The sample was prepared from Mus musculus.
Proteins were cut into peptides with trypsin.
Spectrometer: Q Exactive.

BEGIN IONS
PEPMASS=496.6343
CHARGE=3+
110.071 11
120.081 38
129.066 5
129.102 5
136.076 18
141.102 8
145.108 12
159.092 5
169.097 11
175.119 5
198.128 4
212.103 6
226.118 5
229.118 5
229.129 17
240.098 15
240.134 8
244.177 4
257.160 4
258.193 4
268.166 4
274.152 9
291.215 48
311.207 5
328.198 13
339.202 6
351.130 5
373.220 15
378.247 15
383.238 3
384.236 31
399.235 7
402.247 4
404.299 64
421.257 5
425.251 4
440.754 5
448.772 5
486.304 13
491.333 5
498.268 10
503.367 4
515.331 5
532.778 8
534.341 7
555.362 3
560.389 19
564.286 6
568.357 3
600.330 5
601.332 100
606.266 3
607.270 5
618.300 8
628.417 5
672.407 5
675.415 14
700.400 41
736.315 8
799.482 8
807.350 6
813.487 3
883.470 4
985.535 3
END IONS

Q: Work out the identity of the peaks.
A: 291.215 y1 +K(itraq4), 404.299 y2 +L, 503.367 y3 +V, 560.389 y4 +G, 675.415 y5 +D, 274.152 b1 +(itraq4)-E, 373.220 b2 +V, 486.304 b3 +L, 601.332 b4 +D, 700.400 b5 +V, 813.487 b6 +L, 985.535 b8 +DG, 672.407 a5, 229.118 internal LD, 145.108 whole tag

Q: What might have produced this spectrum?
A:
  (itraq4)-EVLDVLDGVLK(itraq4) (confidence 99%)

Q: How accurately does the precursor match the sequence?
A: Theoretical m/z 496.6356; mass error -2.7 ppm.

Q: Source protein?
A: Small ribosomal subunit protein mS27 (Mrps27, Q8BK72), residues 278 to 288.

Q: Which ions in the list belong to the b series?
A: b1, b2, b3, b4, b5, b6 and b8.